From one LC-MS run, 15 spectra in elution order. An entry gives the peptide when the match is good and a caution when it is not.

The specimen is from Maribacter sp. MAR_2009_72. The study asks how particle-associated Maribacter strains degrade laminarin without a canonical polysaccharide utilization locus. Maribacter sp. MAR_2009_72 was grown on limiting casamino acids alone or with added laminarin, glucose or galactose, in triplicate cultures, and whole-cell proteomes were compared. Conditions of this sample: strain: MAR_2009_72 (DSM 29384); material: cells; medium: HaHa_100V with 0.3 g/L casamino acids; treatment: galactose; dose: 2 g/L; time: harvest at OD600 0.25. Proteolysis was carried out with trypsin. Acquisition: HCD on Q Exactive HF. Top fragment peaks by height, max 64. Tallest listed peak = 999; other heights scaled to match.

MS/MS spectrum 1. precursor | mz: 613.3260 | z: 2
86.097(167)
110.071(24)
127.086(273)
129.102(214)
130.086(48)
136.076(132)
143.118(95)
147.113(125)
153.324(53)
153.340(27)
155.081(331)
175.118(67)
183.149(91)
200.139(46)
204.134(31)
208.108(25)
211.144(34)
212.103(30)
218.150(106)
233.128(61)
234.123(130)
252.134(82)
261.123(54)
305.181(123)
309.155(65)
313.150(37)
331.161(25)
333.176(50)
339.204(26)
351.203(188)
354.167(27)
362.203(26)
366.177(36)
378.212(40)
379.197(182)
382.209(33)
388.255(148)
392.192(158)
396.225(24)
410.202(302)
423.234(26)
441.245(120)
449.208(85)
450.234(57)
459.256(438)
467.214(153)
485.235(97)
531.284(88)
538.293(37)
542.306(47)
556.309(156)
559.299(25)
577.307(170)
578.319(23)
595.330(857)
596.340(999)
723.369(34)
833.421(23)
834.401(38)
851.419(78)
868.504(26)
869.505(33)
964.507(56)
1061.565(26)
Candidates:
  YPIQQYVGEK via the M+1 peak (highly likely)
PTMs: none
Ions assigned: imm. L/I = 86.097 | y1-H2O = 129.102 | y1-NH3 = 130.086 | imm. Y = 136.076 | y1 = 147.113 | a2 = 233.128 | b2 = 261.123 | y3 = 333.176 | b4-NH3 = 485.235 | y9++ = 531.284 | y6 = 723.369 | y7-H2O = 833.421 | y7-NH3 = 834.401 | y7 = 851.419 | y8 = 964.507 | y9 = 1061.565

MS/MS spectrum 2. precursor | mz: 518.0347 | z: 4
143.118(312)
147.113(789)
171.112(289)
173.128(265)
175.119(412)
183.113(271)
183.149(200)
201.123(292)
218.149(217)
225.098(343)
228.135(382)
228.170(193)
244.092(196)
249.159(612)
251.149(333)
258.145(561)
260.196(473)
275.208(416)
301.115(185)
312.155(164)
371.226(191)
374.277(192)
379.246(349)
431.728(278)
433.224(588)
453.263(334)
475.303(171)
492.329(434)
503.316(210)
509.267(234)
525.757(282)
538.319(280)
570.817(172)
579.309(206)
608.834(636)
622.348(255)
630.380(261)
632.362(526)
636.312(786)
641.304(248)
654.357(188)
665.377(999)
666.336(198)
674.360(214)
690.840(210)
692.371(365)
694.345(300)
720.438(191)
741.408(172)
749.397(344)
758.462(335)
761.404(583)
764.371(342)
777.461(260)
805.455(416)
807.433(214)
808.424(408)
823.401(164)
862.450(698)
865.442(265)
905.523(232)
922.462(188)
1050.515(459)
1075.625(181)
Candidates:
  KLHIIDQGLGMTEEEVKK via the M+1 peak (almost certain)
PTMs: none
Ions assigned: y1 = 147.113 | int(GLG) = 228.135 | y2 = 275.208 | int(DQG) = 301.115 | y3 = 374.277 | b3 = 379.246 | y7++ = 431.728 | b8++ = 453.263 | b4-NH3 = 475.303 | b4 = 492.329 | y4 = 503.316 | y9++ = 525.757 | b10++ = 538.319 | y5 = 632.362 | b12++ = 654.357 | y12-NH3++ = 666.336 | b6 = 720.438 | y6 = 761.404 | y7 = 862.450 | b8 = 905.523 | y9 = 1050.515 | b10 = 1075.625

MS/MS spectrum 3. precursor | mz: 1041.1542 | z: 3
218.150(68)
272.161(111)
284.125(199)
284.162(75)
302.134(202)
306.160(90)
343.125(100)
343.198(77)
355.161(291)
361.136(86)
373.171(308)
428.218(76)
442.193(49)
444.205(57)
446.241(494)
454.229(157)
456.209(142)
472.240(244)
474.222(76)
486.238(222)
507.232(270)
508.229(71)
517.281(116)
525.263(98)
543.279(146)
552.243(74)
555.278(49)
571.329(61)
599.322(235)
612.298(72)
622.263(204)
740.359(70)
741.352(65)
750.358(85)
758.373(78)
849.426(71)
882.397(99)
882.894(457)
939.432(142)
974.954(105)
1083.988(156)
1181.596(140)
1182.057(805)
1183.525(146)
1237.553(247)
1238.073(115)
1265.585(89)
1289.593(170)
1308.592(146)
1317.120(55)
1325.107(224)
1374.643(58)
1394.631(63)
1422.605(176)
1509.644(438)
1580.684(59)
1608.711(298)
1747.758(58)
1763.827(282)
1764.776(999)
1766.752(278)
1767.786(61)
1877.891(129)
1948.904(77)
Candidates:
  AETAVASQPVSMALPSGEEGTEEVKN[Deamidated]SNMR via the M+1 peak (highly likely)
PTMs: deamidation on N26
Ions assigned: int(TAV) = 272.161 | b3-H2O = 284.125 | int(PVS) = 284.162 | b3 = 302.134 | y2 = 306.160 | int(VKN[Deamidated]) = 343.198 | b4-H2O = 355.161 | b4 = 373.171 | b5-H2O = 454.229 | b5 = 472.240 | int(PVSMA) = 486.238 | y4 = 507.232 | b6-H2O = 525.263 | b6 = 543.279 | int(PVSMAL) = 599.322 | b7-H2O = 612.298 | y5 = 622.263 | b8-H2O = 740.359 | b8-NH3 = 741.352 | y6 = 750.358 | b8 = 758.373 | y7 = 849.426 | y16++ = 882.894 | y17++ = 939.432 | y18++ = 974.954 | y20++ = 1083.988 | y22++ = 1182.057 | y23-NH3++ = 1237.553 | y11 = 1265.585 | y24++ = 1289.593 | y25++ = 1325.107 | y26++ = 1374.643 | y12 = 1394.631 | y14 = 1580.684 | y16-NH3 = 1747.758 | y16 = 1764.776 | y17 = 1877.891 | y18 = 1948.904

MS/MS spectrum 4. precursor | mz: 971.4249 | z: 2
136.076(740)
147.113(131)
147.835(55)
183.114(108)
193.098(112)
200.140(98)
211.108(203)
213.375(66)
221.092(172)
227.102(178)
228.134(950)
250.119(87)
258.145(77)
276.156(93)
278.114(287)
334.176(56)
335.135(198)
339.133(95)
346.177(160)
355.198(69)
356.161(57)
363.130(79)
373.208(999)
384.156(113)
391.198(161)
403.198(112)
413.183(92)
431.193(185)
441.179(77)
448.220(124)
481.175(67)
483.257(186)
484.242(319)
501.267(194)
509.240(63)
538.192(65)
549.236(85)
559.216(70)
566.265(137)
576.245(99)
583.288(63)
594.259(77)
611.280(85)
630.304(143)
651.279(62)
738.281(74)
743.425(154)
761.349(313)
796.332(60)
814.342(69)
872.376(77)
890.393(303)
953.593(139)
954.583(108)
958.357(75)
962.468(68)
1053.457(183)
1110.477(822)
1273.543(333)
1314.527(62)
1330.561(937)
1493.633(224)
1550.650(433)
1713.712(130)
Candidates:
  LNYGYGYGYEMEQPEK via the M+1 peak (almost certain)
PTMs: none
Ions assigned: imm. Y = 136.076 | y1 = 147.113 | int(YG-CO) = 193.098 | a2 = 200.140 | b2-NH3 = 211.108 | int(YG) = 221.092 | int(PE) = 227.102 | b2 = 228.134 | int(NY-CO) = 250.119 | y2-H2O = 258.145 | y2 = 276.156 | int(NY) = 278.114 | int(NYG) = 335.135 | y3-H2O = 355.198 | y3 = 373.208 | int(YGY) = 384.156 | b3 = 391.198 | b4-NH3 = 431.193 | int(YGYG) = 441.179 | b4 = 448.220 | int(GYEM) = 481.175 | y4-H2O = 483.257 | y4-NH3 = 484.242 | y4 = 501.267 | a5 = 583.288 | b5-NH3 = 594.259 | b5 = 611.280 | y5 = 630.304 | b6-NH3 = 651.279 | y6 = 761.349 | b7-NH3 = 814.342 | y7-H2O = 872.376 | y7 = 890.393 | y8 = 1053.457 | y9 = 1110.477 | y10 = 1273.543 | y11 = 1330.561 | y12 = 1493.633 | y13 = 1550.650 | y14 = 1713.712

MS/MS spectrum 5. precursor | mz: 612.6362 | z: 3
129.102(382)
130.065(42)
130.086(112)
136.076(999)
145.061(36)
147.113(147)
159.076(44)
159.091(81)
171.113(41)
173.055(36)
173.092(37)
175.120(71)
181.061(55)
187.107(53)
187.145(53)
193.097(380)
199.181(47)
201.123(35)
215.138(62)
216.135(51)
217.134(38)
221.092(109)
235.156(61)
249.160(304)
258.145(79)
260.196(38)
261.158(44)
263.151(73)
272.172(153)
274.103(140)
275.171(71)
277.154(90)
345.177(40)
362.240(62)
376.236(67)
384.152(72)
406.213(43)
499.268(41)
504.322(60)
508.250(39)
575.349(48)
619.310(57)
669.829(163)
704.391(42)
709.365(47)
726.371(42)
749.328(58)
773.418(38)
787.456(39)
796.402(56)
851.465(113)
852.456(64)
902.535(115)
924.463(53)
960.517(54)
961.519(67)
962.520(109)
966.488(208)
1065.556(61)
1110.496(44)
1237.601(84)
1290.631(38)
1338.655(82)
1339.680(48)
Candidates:
  GYYITGDVDFENVSKK via the M+1 peak (almost certain)
PTMs: none
Ions assigned: y1-H2O = 129.102 | y1-NH3 = 130.086 | imm. Y = 136.076 | int(GD-CO) = 145.061 | y1 = 147.113 | int(TG) = 159.076 | int(GD) = 173.055 | int(VS) = 187.107 | int(IT-CO) = 187.145 | a2 = 193.097 | int(IT) = 215.138 | int(SK) = 216.135 | b2 = 221.092 | int(YI-CO) = 249.160 | int(TGD) = 274.103 | int(YI) = 277.154 | y3 = 362.240 | b3 = 384.152 | y5 = 575.349 | y11++ = 619.310 | y12++ = 669.829 | y6 = 704.391 | y13++ = 726.371 | y7 = 851.465 | y8 = 966.488 | y9 = 1065.556 | y11 = 1237.601 | y12 = 1338.655

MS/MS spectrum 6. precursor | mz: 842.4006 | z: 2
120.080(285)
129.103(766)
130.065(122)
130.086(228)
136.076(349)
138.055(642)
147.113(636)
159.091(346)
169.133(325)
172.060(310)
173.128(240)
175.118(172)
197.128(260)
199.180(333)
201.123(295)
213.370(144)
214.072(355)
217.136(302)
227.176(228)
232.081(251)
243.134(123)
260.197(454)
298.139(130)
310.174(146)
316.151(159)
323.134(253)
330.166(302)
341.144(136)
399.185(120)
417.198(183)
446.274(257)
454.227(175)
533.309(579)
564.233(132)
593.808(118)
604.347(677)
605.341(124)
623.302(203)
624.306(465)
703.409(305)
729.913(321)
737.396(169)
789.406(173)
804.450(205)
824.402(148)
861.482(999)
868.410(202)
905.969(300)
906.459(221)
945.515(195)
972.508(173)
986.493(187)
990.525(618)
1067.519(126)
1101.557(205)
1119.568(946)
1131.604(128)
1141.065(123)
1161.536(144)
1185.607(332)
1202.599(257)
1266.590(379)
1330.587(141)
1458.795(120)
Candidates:
  LSDTM[Oxidation]EEGTVASWLK via the M+1 peak (almost certain)
PTMs: oxidation on M5
Ions assigned: y1-H2O = 129.103 | y1-NH3 = 130.086 | y1 = 147.113 | imm. W = 159.091 | a2 = 173.128 | b2 = 201.123 | y2 = 260.197 | b3-H2O = 298.139 | b3 = 316.151 | b4-H2O = 399.185 | b4 = 417.198 | y3 = 446.274 | y4 = 533.309 | b5 = 564.233 | y5 = 604.347 | y6 = 703.409 | y8 = 861.482 | y9-H2O = 972.508 | y9 = 990.525 | y10-H2O = 1101.557 | y10 = 1119.568 | y11-CH4SO = 1202.599

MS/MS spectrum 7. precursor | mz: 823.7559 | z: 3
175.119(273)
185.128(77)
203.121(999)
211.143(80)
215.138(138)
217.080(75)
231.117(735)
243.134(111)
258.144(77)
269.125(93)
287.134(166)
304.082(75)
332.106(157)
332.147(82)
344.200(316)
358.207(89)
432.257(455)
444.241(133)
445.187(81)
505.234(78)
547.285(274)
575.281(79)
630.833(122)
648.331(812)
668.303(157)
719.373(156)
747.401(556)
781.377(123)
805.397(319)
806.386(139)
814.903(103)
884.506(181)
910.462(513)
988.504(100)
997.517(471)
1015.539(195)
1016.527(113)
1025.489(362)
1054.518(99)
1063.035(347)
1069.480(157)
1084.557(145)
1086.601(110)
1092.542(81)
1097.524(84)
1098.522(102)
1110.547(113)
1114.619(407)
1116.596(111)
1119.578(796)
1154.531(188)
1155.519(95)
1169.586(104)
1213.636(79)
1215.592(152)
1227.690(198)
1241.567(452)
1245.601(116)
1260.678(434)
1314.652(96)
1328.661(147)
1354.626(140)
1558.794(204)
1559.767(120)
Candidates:
  MVLMSSRPIVLSEDYVTDSAVR via the M+1 peak (almost certain)
PTMs: none
Ions assigned: y1 = 175.119 | a2 = 203.121 | int(PI) = 211.143 | int(SE) = 217.080 | b2 = 231.117 | int(SAV) = 258.144 | int(SED) = 332.106 | b3 = 344.200 | y4 = 432.257 | y5 = 547.285 | y6 = 648.331 | y7 = 747.401 | b7 = 805.397 | y8 = 910.462 | y18-H2O++ = 988.504 | y18++ = 997.517 | b9 = 1015.539 | y9 = 1025.489 | y19-NH3++ = 1054.518 | y19++ = 1063.035 | b10 = 1114.619 | y20++ = 1119.578 | y10 = 1154.531 | b11 = 1227.690 | y11 = 1241.567 | b14 = 1558.794

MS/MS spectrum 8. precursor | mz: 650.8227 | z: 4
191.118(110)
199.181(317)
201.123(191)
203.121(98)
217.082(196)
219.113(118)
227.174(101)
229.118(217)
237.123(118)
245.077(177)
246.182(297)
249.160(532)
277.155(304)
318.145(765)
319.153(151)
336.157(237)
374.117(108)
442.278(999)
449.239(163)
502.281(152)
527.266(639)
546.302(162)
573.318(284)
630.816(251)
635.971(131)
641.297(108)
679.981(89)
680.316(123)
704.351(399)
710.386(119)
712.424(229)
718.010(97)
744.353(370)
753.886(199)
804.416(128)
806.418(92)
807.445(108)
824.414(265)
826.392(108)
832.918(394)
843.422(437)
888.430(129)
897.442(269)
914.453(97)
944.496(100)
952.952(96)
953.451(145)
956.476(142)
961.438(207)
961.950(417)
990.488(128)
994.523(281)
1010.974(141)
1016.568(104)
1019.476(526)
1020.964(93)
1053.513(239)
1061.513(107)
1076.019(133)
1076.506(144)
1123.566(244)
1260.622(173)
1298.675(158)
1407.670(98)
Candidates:
  ATYLIDEEGTVFHEGINHMPLGR via the M+1 peak (almost certain)
PTMs: none
Ions assigned: int(LI-CO) = 199.181 | int(TV) = 201.123 | int(DE-CO) = 217.082 | int(LI) = 227.174 | int(ID) = 229.118 | int(DE) = 245.077 | int(YL-CO) = 249.160 | int(YL) = 277.155 | b3-H2O = 318.145 | b3 = 336.157 | int(DEE) = 374.117 | y4 = 442.278 | b4 = 449.239 | y5 = 573.318 | y11++ = 630.816 | y18+++ = 679.981 | y18+++ isotope = 680.316 | y12++ = 704.351 | y6 = 710.386 | y13++ = 753.886 | y14++ = 804.416 | y7 = 824.414 | y15++ = 832.918 | y22+++ = 843.422 | b16++ = 888.430 | y16++ = 897.442 | y17-H2O++ = 952.952 | y17-NH3++ = 953.451 | y17++ = 961.950 | y9 = 994.523 | y18-NH3++ = 1010.974 | y18++ = 1019.476 | y19++ = 1076.019 | y10 = 1123.566 | y11 = 1260.622

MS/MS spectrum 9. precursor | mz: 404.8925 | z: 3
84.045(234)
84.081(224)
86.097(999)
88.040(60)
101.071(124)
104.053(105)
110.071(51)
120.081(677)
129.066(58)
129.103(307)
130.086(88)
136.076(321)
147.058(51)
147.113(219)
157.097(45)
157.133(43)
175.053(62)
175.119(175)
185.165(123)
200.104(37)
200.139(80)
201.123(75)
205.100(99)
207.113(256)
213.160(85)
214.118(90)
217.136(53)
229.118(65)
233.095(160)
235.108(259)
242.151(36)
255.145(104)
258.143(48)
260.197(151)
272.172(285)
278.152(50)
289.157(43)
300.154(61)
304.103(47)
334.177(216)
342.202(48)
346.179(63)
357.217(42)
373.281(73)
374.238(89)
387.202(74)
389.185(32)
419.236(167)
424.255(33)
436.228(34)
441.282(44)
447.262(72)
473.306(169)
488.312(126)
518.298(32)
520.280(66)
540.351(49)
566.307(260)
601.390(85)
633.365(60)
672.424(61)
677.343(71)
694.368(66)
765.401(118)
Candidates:
  AYVIAQFFPR via the M+1 peak (almost certain)
PTMs: none
Ions assigned: imm. Q-NH3 = 84.045 | imm. L/I = 86.097 | imm. Q = 101.071 | imm. F = 120.081 | imm. Y = 136.076 | y1 = 175.119 | int(VI-CO) = 185.165 | int(AQ) = 200.104 | a2 = 207.113 | int(VI) = 213.160 | b2 = 235.108 | y2-NH3 = 255.145 | y2 = 272.172 | b3 = 334.177 | y3 = 419.236 | b4 = 447.262 | b5 = 518.298 | y4 = 566.307 | y5-NH3 = 677.343 | y5 = 694.368 | y6 = 765.401

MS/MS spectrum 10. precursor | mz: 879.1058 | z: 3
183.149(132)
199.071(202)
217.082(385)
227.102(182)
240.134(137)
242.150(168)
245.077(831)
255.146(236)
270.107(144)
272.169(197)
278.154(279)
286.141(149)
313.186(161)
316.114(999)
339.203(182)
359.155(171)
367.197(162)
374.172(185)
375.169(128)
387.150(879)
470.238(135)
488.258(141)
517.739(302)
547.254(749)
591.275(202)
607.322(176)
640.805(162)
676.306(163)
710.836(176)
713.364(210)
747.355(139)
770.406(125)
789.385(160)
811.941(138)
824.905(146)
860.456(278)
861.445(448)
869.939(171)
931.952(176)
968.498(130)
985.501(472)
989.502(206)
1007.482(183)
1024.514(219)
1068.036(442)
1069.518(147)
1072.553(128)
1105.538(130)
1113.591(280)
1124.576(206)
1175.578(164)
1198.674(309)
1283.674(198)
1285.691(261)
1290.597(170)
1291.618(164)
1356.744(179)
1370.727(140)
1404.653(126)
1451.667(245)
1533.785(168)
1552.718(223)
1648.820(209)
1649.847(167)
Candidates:
  DEAAISANTLDYSAVKPVLEPGDMK via the M+1 peak (almost certain)
PTMs: none
Ions assigned: a2 = 217.082 | int(EP) = 227.102 | b2 = 245.077 | int(PGD) = 270.107 | y2 = 278.154 | b3 = 316.114 | a4 = 359.155 | y3-H2O = 375.169 | b4 = 387.150 | y5 = 547.254 | y6 = 676.306 | y7 = 789.385 | y15++ = 824.905 | y9 = 985.501 | y19++ = 1024.514 | y20++ = 1068.036 | y10 = 1113.591 | y21++ = 1124.576 | y13 = 1370.727 | b14-H2O = 1404.653 | y14 = 1533.785 | y15 = 1648.820

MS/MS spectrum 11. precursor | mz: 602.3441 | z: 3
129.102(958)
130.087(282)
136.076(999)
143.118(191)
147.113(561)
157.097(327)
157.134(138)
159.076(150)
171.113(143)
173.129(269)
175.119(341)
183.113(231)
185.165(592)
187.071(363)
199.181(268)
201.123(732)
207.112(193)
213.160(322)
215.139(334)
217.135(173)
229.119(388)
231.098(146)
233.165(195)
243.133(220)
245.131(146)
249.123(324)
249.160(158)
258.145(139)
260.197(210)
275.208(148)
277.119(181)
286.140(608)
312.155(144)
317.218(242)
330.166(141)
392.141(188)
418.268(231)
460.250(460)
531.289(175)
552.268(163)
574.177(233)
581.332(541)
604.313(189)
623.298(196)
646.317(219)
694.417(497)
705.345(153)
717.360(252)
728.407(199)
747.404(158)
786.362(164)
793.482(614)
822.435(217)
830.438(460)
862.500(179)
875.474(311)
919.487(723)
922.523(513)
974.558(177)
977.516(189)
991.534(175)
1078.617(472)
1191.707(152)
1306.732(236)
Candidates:
  VGEVIDLGVEYEIIKK via the M+1 peak (almost certain)
PTMs: none
Ions assigned: a2 = 129.102 | y1-NH3 = 130.087 | imm. Y = 136.076 | y1 = 147.113 | b2 = 157.097 | a3 = 258.145 | y2 = 275.208 | b3 = 286.140 | y6 = 793.482 | y7 = 922.523 | y9 = 1078.617 | y10 = 1191.707 | y11 = 1306.732

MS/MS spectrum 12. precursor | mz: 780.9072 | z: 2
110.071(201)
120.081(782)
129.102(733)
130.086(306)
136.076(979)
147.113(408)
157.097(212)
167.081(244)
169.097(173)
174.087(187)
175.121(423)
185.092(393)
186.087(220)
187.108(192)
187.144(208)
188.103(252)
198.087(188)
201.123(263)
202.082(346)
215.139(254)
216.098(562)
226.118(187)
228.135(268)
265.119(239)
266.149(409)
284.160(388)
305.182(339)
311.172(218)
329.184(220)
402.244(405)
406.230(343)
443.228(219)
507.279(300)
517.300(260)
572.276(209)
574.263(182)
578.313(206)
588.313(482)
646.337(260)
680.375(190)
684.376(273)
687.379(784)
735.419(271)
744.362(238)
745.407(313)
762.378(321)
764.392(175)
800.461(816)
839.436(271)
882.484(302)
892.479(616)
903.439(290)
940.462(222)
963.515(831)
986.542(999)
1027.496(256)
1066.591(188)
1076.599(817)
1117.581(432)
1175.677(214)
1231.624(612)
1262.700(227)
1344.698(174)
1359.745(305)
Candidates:
  NTLNMWIVADNLR via the M+1 peak (almost certain)
PTMs: none
Ions assigned: y1 = 175.121 | a2 = 188.103 | b2-H2O = 198.087 | b2 = 216.098 | b3-H2O = 311.172 | b3 = 329.184 | y3 = 402.244 | b4 = 443.228 | b5 = 574.263 | y5 = 588.313 | y6 = 687.379 | y7 = 800.461 | y8 = 986.542 | y9 = 1117.581 | y10 = 1231.624 | y11 = 1344.698

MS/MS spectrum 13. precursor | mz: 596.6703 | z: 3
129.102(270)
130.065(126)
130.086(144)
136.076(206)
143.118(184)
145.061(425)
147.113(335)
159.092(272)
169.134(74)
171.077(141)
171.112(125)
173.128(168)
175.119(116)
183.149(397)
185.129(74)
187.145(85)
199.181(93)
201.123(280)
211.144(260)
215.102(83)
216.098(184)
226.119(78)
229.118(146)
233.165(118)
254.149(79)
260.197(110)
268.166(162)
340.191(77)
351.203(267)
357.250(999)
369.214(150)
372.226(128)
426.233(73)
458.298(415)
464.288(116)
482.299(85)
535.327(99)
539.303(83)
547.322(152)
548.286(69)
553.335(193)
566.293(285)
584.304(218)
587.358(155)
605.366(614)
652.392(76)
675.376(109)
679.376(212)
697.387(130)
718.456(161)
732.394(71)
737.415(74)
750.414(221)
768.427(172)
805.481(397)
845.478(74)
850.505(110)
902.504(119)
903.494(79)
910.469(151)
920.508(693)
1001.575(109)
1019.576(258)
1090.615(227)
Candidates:
  SGAPLGTIAVDSIFTPIK via the M+1 peak (about even)
  SGAPIGTIAVDSIFTPIK via the M+1 peak (about even)
These differ only by I and L, which have the same mass.
Ions assigned, taking the likeliest candidate: y1-H2O = 129.102 | y1-NH3 = 130.086 | int(LG-CO) = 143.118 | b2 = 145.061 | y1 = 147.113 | int(LG) = 171.112 | int(SI-CO) = 173.128 | int(PL-CO) = 183.149 | int(IA) = 185.129 | int(SI) = 201.123 | int(PL) = 211.144 | int(VD) = 215.102 | b3 = 216.098 | int(GAP) = 226.119 | y2 = 260.197 | int(PLG) = 268.166 | y3 = 357.250 | int(PLGT) = 369.214 | b5 = 426.233 | y4 = 458.298 | int(PLGTI) = 482.299 | int(PLGTIA) = 553.335 | b7-H2O = 566.293 | b7 = 584.304 | y5-H2O = 587.358 | y5 = 605.366 | b8-H2O = 679.376 | b8 = 697.387 | y6 = 718.456 | b9-H2O = 750.414 | b9 = 768.427 | y7 = 805.481 | y8-H2O = 902.504 | y8 = 920.508 | y9-H2O = 1001.575 | y9 = 1019.576 | y10 = 1090.615

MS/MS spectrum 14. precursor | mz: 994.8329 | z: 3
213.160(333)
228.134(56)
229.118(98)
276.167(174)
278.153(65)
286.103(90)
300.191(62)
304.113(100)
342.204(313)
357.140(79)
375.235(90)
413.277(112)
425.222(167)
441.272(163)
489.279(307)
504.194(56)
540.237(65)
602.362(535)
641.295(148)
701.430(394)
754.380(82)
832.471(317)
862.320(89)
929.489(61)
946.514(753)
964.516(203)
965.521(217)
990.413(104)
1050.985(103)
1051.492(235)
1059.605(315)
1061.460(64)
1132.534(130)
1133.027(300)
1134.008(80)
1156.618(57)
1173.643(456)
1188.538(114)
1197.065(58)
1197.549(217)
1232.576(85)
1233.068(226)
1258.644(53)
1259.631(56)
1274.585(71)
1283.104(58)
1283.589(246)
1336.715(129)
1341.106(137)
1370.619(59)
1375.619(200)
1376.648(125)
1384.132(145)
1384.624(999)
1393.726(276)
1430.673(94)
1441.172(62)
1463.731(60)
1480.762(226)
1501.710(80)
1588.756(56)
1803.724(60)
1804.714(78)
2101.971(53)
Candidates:
  LDLVKPTFNDDGDASGYNLNMVLNVTR via the M+1 peak (almost certain)
PTMs: none
Ions assigned: int(LV) = 213.160 | int(NL) = 228.134 | b2 = 229.118 | y2 = 276.167 | b3 = 342.204 | y3 = 375.235 | a4 = 413.277 | b4 = 441.272 | y4 = 489.279 | y5 = 602.362 | y6 = 701.430 | y7 = 832.471 | y8-NH3 = 929.489 | y8 = 946.514 | y9 = 1059.605 | y10-NH3 = 1156.618 | y10 = 1173.643 | b11 = 1258.644 | y11 = 1336.715 | y12 = 1393.726 | b13 = 1430.673 | y13-NH3 = 1463.731 | y13 = 1480.762 | b14 = 1501.710 | b15 = 1588.756

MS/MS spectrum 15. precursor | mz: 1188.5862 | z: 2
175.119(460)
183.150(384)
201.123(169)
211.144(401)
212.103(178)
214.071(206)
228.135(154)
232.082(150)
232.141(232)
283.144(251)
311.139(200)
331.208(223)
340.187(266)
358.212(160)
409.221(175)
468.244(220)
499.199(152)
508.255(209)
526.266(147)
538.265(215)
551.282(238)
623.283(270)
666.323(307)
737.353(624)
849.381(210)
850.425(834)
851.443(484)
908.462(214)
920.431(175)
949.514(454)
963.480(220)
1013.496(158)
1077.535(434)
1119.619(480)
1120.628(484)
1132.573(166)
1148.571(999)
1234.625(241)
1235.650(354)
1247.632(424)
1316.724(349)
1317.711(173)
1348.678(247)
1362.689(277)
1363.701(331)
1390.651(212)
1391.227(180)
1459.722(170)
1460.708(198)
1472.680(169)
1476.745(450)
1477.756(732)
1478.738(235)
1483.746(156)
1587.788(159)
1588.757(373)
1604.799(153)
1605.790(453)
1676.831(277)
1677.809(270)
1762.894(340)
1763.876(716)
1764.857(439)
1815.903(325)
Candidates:
  FYMGISAQNQDGIVLAQEFSR via the M+2 peak (more likely than not)
  FYMGISAQ[Deamidated]NQDGIVLAQEFSR via the M+1 peak (less likely)
Either deamidation, or the instrument picked a heavier isotope.
Ions assigned, taking the likeliest candidate: y1 = 175.119 | a2 = 283.144 | b2 = 311.139 | y3 = 409.221 | b4 = 499.199 | y4 = 538.265 | y5 = 666.323 | y6 = 737.353 | y7 = 850.425 | y8 = 949.514 | y10 = 1119.619 | y10 isotope = 1120.628 | y11 = 1234.625 | y12 = 1362.689 | y12 isotope = 1363.701 | y13-NH3 = 1459.722 | y13 = 1476.745 | y13 isotope = 1477.756 | y14-NH3 = 1587.788 | y14 = 1604.799 | y14 isotope = 1605.790 | y16 = 1762.894